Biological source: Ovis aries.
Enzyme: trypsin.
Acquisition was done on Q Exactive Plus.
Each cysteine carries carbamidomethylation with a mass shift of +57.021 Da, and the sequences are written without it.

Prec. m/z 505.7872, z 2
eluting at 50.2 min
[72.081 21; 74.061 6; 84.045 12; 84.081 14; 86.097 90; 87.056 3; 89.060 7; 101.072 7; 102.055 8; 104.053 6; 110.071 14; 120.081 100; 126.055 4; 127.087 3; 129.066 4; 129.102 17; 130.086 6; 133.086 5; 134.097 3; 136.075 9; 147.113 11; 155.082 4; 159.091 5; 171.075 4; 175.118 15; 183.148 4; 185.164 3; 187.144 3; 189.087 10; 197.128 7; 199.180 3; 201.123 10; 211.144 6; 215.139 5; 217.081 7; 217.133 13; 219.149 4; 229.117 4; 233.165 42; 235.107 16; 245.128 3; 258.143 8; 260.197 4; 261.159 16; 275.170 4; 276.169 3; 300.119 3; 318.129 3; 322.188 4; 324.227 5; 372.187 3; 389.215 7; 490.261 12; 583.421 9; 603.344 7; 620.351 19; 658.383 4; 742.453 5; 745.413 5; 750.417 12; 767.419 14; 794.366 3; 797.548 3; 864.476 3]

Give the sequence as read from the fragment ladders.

The precursor has m/z 505.7872 and charge 2+, which gives a neutral mass of 1009.560 Da.

Start at 19.018 (water plus a proton) and follow the y series from the C-terminus:
y1 147.113: +128.095 = K
y2 275.170: +128.057 = Q
y3 389.215: +114.045 = N
y4 490.261: +101.046 = T
y5 603.344: +113.083 = L/I
y6 750.417: +147.073 = F
Intact peptide (MH+) less the final y ion: 260.15 = a gap that fits F + L/I (order open)

From these steps alone: <260.15>FLTNQK. Read L as L or I.

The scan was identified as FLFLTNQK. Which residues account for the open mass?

Gap 260.15 -> FL (260.152)
Its calculated mass is 1009.560 Da, and the precursor gives 1009.560.

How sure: 99%
Marked peaks: 74.061 imm T | 84.045 imm Q-NH3 | 84.081 imm K-NH3 | 86.097 imm L/I | 87.056 imm N | 101.072 imm Q | 120.081 imm F | 129.102 y1-H2O | 130.086 y1-NH3 | 147.113 y1 | 187.144 LT-CO internal | 197.128 LT-H2O internal | 215.139 LT internal | 233.165 a2 | 258.143 y2-NH3 | 261.159 b2 | 275.170 y2 | 372.187 y3-NH3 | 389.215 y3 | 490.261 y4 | 603.344 y5 | 750.417 y6